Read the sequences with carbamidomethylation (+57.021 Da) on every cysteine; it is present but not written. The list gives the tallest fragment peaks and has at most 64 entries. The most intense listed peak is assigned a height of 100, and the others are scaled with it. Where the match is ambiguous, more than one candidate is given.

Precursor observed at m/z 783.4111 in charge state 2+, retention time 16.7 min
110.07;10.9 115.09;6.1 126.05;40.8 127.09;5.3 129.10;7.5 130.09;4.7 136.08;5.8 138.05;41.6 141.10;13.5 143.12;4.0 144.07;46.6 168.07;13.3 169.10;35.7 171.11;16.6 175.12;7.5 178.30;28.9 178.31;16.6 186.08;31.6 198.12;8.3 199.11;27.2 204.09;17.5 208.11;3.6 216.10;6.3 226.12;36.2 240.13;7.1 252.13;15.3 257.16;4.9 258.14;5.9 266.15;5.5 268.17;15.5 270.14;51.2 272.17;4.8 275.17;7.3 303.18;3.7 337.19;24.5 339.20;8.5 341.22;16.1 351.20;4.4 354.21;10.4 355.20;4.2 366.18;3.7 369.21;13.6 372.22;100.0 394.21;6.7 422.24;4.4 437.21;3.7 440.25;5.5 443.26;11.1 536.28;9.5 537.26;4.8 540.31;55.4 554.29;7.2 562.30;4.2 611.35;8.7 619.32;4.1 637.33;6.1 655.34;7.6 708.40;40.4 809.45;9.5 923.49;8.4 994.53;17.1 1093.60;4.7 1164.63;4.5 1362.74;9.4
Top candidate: TPAVANTPAPAPQK and O-linked sugar of composition HexNAc1 (+203.079 Da), position not fixed by the fragments, probability 90%
Precursor neutral mass: 1564.808 Da
Ion assignments: y1-H2O (129.10); y1-NH3 (130.09); oxonium HexNAc fragment (138.05); int PA-CO (141.10); oxonium HexNAc fragment (144.07); oxonium HexNAc-2H2O (168.07); int PA (169.10); a2 (171.11); oxonium HexNAc-H2O (186.08); int PQ-CO (198.12); b2 (199.11); oxonium HexNAc (204.09); int NT (216.10); int PQ (226.12); int APA (240.13); b3-H2O (252.13); y2-H2O (257.16); y2-NH3 (258.14); int PAP (266.15); int PAV (268.17); b3 (270.14); y2 (275.17); int PAPA (337.19); int PAVA (339.20); a4 (341.22); b4-H2O (351.20); y3-H2O (354.21); y3-NH3 (355.20); b4 (369.21); y3 (372.22); int PAPQ (394.21); b5-H2O (422.24); b5 (440.25); y4 (443.26); b6-H2O (536.28); b6-NH3 (537.26); y5 (540.31); b6 (554.29); int PAPAPQ (562.30); y6 (611.35); b7-H2O (637.33); b7 (655.34); y7 (708.40); y8 (809.45); y9 (923.49); y10 (994.53); y11 (1093.60); y12 (1164.63); Y0 (1362.74)

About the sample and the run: Sample species: Scylla paramamosain. Peptides were produced with trypsin as the protease. Run on Orbitrap Fusion Lumos, fragmented with HCD.